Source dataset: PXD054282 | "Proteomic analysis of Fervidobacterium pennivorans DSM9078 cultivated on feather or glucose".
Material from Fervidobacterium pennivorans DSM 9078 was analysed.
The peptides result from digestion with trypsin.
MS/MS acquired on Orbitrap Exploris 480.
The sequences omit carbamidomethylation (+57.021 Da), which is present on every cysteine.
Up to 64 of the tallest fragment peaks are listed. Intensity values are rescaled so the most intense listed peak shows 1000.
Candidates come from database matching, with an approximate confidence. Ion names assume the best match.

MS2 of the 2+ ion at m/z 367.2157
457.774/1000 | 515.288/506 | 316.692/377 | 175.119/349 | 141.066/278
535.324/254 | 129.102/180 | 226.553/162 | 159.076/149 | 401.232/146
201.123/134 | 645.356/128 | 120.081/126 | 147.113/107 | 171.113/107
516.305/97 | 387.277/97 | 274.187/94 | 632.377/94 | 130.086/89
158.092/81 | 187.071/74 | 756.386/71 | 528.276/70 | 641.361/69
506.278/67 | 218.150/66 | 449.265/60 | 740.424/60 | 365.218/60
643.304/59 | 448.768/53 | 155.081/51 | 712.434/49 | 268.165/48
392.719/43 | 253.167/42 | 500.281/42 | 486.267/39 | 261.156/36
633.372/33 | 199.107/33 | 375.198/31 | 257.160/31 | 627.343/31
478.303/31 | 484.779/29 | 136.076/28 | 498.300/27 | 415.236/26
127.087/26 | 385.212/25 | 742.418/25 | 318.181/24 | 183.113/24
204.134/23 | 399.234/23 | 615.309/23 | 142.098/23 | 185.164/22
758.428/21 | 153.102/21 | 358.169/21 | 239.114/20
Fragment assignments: {"y1+": 147.113, "y2+": 218.150, "y3+": 365.218, "y4+": 478.303, "y5+": 535.324, "y5++": 268.165, "y6+": 632.377, "y6++": 316.692, "b2+": 199.107, "y1-H2O+": 129.102, "y1-NH3+": 130.086, "y2-NH3+": 201.123, "a2+": 171.113, "internal GLF": 318.181, "internal PGLF": 415.236, "internal PGLFA": 486.267, "imm F": 120.081}
Proposed peptide: TPGLFAK
Estimated confidence: 99%
Elemental formula: C35H56N8O9
Calculated mass: 732.4170 Da
Error: -0.2 ppm
Intensity explained: 29%
Bond coverage: 6 of 6
Source protein: DUF1722 domain-containing protein (Ferpe_1642, H9UDV7)
Position in protein: 128-134
Protein's organism: Fervidobacterium pennivorans
Measured neutral mass: 732.417 Da